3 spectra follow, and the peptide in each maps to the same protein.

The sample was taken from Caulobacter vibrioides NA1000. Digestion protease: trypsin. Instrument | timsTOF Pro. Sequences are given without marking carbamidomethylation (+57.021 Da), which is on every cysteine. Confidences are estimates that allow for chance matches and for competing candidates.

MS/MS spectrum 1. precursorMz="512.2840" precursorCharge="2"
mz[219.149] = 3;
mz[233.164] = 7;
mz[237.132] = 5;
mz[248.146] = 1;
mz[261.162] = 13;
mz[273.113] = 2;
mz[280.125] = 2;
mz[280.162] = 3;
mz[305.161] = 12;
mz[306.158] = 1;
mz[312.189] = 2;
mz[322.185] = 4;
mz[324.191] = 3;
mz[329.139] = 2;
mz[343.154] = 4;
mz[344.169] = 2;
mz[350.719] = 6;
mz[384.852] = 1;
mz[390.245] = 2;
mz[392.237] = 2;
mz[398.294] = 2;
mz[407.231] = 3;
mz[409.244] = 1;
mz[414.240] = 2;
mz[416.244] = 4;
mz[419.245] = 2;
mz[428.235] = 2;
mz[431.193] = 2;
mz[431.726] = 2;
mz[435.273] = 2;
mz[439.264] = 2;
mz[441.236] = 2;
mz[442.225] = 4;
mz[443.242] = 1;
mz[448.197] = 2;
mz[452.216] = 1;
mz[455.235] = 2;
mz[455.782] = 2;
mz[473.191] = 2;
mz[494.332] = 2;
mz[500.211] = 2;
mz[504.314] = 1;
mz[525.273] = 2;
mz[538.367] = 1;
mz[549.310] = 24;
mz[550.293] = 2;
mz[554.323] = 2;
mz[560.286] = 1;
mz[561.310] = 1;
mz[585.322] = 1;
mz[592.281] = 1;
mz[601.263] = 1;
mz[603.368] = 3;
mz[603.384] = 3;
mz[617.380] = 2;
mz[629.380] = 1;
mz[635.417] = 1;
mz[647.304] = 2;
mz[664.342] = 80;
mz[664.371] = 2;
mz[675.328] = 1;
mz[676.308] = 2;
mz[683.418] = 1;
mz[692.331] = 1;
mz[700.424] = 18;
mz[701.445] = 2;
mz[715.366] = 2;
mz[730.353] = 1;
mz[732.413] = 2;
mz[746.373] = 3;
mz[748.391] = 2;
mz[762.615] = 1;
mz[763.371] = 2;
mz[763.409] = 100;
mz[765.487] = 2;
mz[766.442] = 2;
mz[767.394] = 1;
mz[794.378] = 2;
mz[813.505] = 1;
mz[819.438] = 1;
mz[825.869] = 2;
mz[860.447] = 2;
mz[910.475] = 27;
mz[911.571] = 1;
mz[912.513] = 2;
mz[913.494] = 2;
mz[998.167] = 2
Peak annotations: 233.16: a2; 261.16: b2; 305.16: y2-NH3; 322.19: y2; 435.27: y3; 549.31: y4; 647.30: y5-NH3; 664.34: y5; 746.37: y6-NH3; 763.41: y6; 910.48: y7
Possible peptides:
* LFVDNIFR - 99%

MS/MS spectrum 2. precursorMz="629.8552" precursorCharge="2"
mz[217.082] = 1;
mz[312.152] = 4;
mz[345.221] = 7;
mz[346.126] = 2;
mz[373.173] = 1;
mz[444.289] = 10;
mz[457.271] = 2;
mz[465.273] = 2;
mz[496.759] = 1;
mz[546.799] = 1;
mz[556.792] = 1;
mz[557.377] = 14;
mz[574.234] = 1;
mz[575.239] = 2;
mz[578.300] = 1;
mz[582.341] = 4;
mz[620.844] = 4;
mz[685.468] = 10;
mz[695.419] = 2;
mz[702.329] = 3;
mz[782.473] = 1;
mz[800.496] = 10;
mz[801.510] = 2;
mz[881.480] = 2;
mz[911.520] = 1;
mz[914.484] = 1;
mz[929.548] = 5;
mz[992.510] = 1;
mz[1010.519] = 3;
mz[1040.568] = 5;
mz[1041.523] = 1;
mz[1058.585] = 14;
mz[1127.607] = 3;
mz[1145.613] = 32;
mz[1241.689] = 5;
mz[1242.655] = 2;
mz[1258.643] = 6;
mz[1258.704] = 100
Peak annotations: 217.08: int SE; 312.15: b3-H2O; 345.22: y3; 346.13: int SEE; 373.17: int EDK; 444.29: y4; 465.27: y8^2+; 557.38: y5; 574.23: b5; 620.84: prec-H2O^2+; 685.47: y6; 702.33: b6; 782.47: y7-H2O; 800.50: y7; 911.52: y8-H2O; 914.48: b8; 929.55: y8; 1040.57: y9-H2O; 1058.59: y9; 1127.61: y10-H2O; 1145.61: y10; 1258.70: prec
Possible peptides:
* LSEEDKLVVAR - 99%

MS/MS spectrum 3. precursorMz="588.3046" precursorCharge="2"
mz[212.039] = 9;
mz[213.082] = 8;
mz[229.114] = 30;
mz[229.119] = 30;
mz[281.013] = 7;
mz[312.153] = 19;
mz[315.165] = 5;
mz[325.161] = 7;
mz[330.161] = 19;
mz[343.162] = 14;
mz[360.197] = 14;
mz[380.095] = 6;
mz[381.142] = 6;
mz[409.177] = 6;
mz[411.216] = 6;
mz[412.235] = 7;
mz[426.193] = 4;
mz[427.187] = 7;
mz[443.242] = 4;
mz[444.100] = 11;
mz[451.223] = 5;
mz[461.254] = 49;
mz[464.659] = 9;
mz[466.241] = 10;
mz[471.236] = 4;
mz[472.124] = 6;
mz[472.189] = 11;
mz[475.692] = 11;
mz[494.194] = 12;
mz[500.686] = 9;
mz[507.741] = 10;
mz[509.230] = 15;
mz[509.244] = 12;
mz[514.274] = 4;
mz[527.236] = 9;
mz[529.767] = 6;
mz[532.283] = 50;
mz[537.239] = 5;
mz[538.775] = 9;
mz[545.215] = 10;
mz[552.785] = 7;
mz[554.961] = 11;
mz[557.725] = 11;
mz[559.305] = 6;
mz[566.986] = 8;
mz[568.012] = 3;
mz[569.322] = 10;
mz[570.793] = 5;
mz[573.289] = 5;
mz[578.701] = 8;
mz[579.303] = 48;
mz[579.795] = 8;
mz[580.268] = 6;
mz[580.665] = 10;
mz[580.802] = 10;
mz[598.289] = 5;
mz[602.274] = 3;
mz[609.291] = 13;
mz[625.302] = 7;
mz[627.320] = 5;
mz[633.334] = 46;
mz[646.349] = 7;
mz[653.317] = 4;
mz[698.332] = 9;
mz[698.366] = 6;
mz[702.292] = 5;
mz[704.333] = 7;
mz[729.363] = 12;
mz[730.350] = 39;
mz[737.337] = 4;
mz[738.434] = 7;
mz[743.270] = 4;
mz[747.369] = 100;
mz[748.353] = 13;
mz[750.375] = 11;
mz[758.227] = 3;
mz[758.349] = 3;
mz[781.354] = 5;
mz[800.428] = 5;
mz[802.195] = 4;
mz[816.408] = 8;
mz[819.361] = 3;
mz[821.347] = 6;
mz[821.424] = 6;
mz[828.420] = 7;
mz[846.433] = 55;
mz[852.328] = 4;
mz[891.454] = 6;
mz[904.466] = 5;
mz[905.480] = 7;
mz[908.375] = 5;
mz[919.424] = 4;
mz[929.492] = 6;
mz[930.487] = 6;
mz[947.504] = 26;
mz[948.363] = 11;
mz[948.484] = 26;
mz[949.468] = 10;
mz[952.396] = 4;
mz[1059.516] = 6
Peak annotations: 229.12: b2; 312.15: b3-H2O; 315.17: int TVN; 330.16: b3; 360.20: y3; 411.22: b4-H2O; 443.24: y4-H2O; 461.25: y4; 514.27: y5-H2O; 529.77: y10-H2O^2+; 532.28: y5; 538.78: y10^2+; 579.30: prec-H2O^2+; 579.80: prec-NH3^2+; 633.33: y6; 698.33: b7-NH3; 729.36: y7-H2O; 730.35: y7-NH3; 747.37: y7; 816.41: b8; 828.42: y8-H2O; 846.43: y8; 929.49: y9-H2O; 947.50: y9; 1059.52: y10-NH3
Possible peptides:
* VETVNTATGQR - 99%

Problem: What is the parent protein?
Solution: ATP synthase subunit beta (atpD, Q9A2V9).

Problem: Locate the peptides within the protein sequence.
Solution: VETVNTATGQR (90-100), LFVDNIFR (315-322), LSEEDKLVVAR (458-468).

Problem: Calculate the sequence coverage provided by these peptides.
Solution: That is 30 of 539 residues, so 6%.